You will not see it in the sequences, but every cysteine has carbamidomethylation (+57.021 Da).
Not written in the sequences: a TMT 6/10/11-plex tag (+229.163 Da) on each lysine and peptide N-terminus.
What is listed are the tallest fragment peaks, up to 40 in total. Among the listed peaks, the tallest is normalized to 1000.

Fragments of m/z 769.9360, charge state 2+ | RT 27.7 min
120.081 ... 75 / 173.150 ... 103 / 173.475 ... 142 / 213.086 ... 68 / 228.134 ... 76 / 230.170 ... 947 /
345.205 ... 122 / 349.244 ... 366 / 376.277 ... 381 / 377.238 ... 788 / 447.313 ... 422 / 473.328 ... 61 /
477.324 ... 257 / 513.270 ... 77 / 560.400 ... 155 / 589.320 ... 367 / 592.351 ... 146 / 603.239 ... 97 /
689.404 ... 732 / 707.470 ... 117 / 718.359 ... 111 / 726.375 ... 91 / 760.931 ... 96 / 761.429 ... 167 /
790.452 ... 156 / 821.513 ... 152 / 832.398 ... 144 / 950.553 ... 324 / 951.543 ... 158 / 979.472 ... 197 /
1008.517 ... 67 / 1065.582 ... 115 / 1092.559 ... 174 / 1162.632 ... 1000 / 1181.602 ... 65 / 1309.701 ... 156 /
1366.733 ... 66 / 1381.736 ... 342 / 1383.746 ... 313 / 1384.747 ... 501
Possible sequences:
* FPDENFIAK (confident)
Modified residues: only the fixed ones; Molecular formula: C67[13C]8H113N13[15N]2O19; Calculated monoisotopic mass: 1537.8546 Da; Error: +1.8 ppm; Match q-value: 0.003; Taxon: Chlamydomonas reinhardtii; Precursor neutral mass: 1537.857 Da; Order taken from the database: none
Annotation:
120.081 ... 75 <imm(F)> / 173.150 ... 103 <?> / 173.475 ... 142 <?> / 213.086 ... 68 <internal-PD> / 228.134 ... 76 <?> / 230.170 ... 947 <intact tag> /
345.205 ... 122 <?> / 349.244 ... 366 <a1> / 376.277 ... 381 <y1> / 377.238 ... 788 <b1> / 447.313 ... 422 <y2> / 473.328 ... 61 <?> /
477.324 ... 257 <?> / 513.270 ... 77 <?> / 560.400 ... 155 <y3> / 589.320 ... 367 <b3> / 592.351 ... 146 <?> / 603.239 ... 97 <internal-PDENF> /
689.404 ... 732 <?> / 707.470 ... 117 <y4> / 718.359 ... 111 <b4> / 726.375 ... 91 <?> / 760.931 ... 96 <prec-H2O++> / 761.429 ... 167 <prec-NH3++> /
790.452 ... 156 <?> / 821.513 ... 152 <y5> / 832.398 ... 144 <b5> / 950.553 ... 324 <y6> / 951.543 ... 158 <?> / 979.472 ... 197 <b6> /
1008.517 ... 67 <?> / 1065.582 ... 115 <y7> / 1092.559 ... 174 <b7> / 1162.632 ... 1000 <y8> / 1181.602 ... 65 <?> / 1309.701 ... 156 <?> /
1366.733 ... 66 <?> / 1381.736 ... 342 <?> / 1383.746 ... 313 <?> / 1384.747 ... 501 <?>

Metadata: The sample comes from Chlamydomonas reinhardtii. Sample conditions: material: extracellular vesicles from culture medium. Cleaved with trypsin. The peptide ions were fragmented by HCD; the mass spectrometer was Orbitrap Fusion.